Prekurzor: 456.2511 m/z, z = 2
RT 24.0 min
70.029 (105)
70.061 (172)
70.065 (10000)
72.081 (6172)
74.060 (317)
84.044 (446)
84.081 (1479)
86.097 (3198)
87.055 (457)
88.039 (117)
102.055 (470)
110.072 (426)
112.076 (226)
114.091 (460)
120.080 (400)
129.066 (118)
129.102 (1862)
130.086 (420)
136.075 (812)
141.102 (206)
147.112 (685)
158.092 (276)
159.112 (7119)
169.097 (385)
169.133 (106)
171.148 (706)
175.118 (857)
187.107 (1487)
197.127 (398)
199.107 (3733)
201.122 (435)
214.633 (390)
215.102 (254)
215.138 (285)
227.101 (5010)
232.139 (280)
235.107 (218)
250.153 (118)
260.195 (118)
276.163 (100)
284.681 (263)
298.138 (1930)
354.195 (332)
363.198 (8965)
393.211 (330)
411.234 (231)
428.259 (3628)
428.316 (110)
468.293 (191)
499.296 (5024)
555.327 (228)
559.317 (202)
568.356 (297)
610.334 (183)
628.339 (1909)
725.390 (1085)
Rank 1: SVPEAPVGR, 0.99
Modified residues: none
Precursor error: +0.5 ppm
Matched intensity: 80%
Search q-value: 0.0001
Protein's organism: Homo sapiens
Precursor neutral mass: 910.488 Da
Fragment matches:
70.029 (105) n/a
70.061 (172) n/a
70.065 (10000) immonium P
72.081 (6172) immonium V
74.060 (317) n/a
84.044 (446) immonium E-H2O
84.081 (1479) n/a
86.097 (3198) n/a
87.055 (457) n/a
88.039 (117) n/a
102.055 (470) immonium E
110.072 (426) n/a
112.076 (226) n/a
114.091 (460) n/a
120.080 (400) n/a
129.066 (118) n/a
129.102 (1862) n/a
130.086 (420) n/a
136.075 (812) n/a
141.102 (206) n/a
147.112 (685) n/a
158.092 (276) y1-NH3
159.112 (7119) a2
169.097 (385) b2-H2O
169.133 (106) int VP-CO
171.148 (706) n/a
175.118 (857) y1
187.107 (1487) b2
197.127 (398) int VP
199.107 (3733) int PE-CO
201.122 (435) n/a
214.633 (390) y4^2+
215.102 (254) n/a
215.138 (285) n/a
227.101 (5010) int PE
232.139 (280) y2
235.107 (218) n/a
250.153 (118) y5^2+
260.195 (118) n/a
276.163 (100) n/a
284.681 (263) n/a
298.138 (1930) int PEA
354.195 (332) y7-H2O^2+
363.198 (8965) y7^2+
393.211 (330) n/a
411.234 (231) y4-NH3
428.259 (3628) y4
428.316 (110) n/a
468.293 (191) n/a
499.296 (5024) y5
555.327 (228) n/a
559.317 (202) n/a
568.356 (297) n/a
610.334 (183) y6-H2O
628.339 (1909) y6
725.390 (1085) y7

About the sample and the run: Sample: Homo sapiens. Sample details: material: brain tissue, Brodmann area 39; extract: sarkosyl-insoluble fraction; clinical group: progressive supranuclear palsy. The digestion used trypsin. Tandem mass spectra were obtained on Q Exactive HF by means of HCD fragmentation.